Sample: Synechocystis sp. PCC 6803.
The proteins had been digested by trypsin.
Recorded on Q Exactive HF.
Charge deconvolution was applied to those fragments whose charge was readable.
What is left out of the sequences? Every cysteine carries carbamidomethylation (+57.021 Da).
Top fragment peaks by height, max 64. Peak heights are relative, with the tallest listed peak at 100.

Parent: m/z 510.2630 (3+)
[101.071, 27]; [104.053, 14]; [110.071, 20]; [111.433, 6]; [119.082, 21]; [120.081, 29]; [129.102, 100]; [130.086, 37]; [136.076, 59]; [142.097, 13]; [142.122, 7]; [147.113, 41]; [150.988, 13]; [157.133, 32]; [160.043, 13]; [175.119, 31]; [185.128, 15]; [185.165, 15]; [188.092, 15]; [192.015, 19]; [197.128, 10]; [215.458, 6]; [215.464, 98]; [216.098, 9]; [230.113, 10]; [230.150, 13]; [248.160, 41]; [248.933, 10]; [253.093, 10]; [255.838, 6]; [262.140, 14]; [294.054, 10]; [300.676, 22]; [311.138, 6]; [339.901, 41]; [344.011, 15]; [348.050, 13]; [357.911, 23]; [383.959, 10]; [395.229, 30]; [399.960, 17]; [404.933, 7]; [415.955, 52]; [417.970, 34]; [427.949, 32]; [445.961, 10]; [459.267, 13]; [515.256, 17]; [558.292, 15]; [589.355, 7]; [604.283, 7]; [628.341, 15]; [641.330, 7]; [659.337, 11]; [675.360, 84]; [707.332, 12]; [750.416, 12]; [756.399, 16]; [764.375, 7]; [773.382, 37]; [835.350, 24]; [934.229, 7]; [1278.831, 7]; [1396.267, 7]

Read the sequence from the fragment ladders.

A precursor at m/z 510.2630 with charge 3+ means a neutral mass of 1527.767 Da.

y series, C-terminal residue first, counted from water plus a proton (19.018):
y1 147.113: +128.095 = K
y2 248.160: +101.047 = T
y3 395.229: +147.069 = F
y4 558.292: +163.063 = Y
y5 659.337: +101.045 = T
y6 773.382: +114.045 = N
From the end of the y ladder to the whole peptide (MH+): 755.39 = a stretch of undetermined residues

b series, N-terminal residue first, counted from a proton (1.007):
b2 230.113: +229.106 = a gap, perhaps Q + T
b4 515.256: +285.143 = a gap, perhaps E + R, or V + W
b5 628.341: +113.085 = L/I
b6 756.399: +128.058 = Q

What the steps support is [gap 229.106][gap 285.143]LQNTYFTK; they leave the rest open. L = Leu or Ile.

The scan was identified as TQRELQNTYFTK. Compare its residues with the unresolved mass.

Gap 229.106 -> TQ (229.106)
Gap 285.143 -> RE (285.144)
The peptide's calculated mass is 1527.768 Da.

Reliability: high, 99%
Peak annotations: 101.071 -> Q immonium; 120.081 -> F immonium; 129.102 -> y1-H2O; 130.086 -> y1-NH3; 136.076 -> Y immonium; 147.113 -> y1; 230.113 -> b2; 230.150 -> y2-H2O; 248.160 -> y2; 395.229 -> y3; 515.256 -> b4; 558.292 -> y4; 628.341 -> b5; 641.330 -> y5-H2O; 659.337 -> y5; 756.399 -> b6; 773.382 -> y6